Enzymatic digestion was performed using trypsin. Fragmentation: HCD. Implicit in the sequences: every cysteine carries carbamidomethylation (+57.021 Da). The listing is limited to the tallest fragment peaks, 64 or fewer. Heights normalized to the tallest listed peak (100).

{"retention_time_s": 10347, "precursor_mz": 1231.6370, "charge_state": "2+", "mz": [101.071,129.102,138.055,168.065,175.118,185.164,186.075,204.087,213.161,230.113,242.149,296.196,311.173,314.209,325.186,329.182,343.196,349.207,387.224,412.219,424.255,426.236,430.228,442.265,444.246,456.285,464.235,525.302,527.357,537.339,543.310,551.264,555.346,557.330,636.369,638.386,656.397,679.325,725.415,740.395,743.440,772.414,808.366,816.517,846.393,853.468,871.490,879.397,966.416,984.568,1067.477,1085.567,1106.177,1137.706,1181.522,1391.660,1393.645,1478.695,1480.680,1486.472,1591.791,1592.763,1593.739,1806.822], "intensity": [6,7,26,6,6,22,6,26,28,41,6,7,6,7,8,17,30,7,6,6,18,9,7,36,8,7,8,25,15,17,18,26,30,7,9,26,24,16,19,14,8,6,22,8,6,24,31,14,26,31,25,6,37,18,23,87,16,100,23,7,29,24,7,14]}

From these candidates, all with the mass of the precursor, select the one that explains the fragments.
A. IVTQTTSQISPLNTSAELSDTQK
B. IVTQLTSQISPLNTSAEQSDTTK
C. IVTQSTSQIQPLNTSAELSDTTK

The answer is B, IVTQLTSQISPLNTSAEQSDTTK.

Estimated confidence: 0.99
Interpreted peaks:
- y(14), 1478.695
- y(13), 1391.660
- TQ internal, 230.113
- b(4), 442.265
- b(8), 871.490
- b(9), 984.568
- b(5), 555.346
- TQL internal, 343.196
- y(15), 1591.791
- b(2), 213.161
- b(6)-H2O, 638.386
- y(5), 551.264
- y(10), 1067.477
- b(6), 656.397
- b(8)-H2O, 853.468
- y(11), 1181.522
- y(7), 808.366
- a(2), 185.164
- b(7)-H2O, 725.415
- b(4)-H2O, 424.255
- b(5)-H2O, 537.339
- VTQ internal, 329.182
- y(6), 679.325
- a(5), 527.357
- y(8), 879.397
- QISP internal, 426.236
- PLN internal, 325.186
- TQLT internal, 444.246
- y(4), 464.235
- b(7), 743.440
- b(3), 314.209
- y(3), 349.207
- y(1)-H2O, 129.102
- b(3)-H2O, 296.196
- QLTS internal, 430.228
- Imm-Q, 101.071
- SPLN internal, 412.219
- VTQ-H2O internal, 311.173
- QL internal, 242.149